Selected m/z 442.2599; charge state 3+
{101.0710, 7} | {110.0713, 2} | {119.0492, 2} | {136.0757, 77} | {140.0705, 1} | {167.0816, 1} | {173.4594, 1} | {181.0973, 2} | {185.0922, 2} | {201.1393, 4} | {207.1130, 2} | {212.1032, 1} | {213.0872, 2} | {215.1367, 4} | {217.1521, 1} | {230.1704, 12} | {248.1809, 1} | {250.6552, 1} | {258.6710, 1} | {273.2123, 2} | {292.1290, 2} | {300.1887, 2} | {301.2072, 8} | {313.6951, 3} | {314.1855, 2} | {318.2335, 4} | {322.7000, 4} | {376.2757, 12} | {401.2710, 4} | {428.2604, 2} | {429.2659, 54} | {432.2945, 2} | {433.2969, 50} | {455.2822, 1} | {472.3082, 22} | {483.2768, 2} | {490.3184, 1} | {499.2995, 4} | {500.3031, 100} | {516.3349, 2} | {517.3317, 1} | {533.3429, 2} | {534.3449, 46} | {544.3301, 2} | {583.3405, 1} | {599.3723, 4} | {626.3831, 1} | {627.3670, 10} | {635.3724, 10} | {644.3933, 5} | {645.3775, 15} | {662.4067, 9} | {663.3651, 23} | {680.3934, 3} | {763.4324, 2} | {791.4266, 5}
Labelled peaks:
mz,ion
101.0710,Q immonium
136.0757,Y immonium
217.1521,y2 2+
230.1704,cleaved tag
258.6710,y3-H2O 2+
273.2123,a1
292.1290,internal-YQ
301.2072,b1
322.7000,y4-H2O 2+
376.2757,y1
401.2710,a2
429.2659,b2
433.2969,y2
472.3082,a3
483.2768,b3-NH3
500.3031,b3
516.3349,y3-H2O
534.3449,y3
635.3724,a4
644.3933,y4-H2O
645.3775,y4-NH3
662.4067,y4
663.3651,b4
763.4324,a5
791.4266,b5
Suggested sequence: [+229.1629]-AQAYQTGK[+229.1629] (prob. 99%)
Molecular formula: C53[13C]8H99N13[15N]2O17; Calculated monoisotopic mass: 1323.7552 Da; Cleavages seen: 7 of 7

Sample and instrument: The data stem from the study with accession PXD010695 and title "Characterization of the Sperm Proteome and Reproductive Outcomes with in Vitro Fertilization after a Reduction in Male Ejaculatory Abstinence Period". Sample organism: Homo sapiens. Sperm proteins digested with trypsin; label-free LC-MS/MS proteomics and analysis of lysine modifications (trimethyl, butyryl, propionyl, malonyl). Sample details: material: sperm from semen; clinical group: normal. The proteins underwent trypsin digestion. Fragmentation was carried out by HCD, with Orbitrap Fusion as the instrument.